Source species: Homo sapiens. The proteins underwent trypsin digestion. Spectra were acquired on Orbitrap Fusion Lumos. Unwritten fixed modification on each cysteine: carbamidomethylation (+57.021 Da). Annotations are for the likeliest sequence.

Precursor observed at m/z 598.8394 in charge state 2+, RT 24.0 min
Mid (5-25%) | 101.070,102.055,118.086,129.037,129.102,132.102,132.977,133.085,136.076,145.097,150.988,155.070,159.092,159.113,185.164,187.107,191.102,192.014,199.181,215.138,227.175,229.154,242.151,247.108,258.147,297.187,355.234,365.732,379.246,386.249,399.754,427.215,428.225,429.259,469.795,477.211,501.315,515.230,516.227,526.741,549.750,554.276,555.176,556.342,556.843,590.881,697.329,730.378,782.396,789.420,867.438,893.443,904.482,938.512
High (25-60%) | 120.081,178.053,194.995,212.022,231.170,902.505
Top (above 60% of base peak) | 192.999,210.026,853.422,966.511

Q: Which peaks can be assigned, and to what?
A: y1 118.09, a2 129.10, y2 231.17, b8^2+ 427.22, b5 554.28, b7 782.40, b8-CH4SO 789.42, b8 853.42, b9-CH4SO 902.51, a9 938.51, b9 966.51

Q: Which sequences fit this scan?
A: GVLHM(ox)LDALLV
Probability: 0.99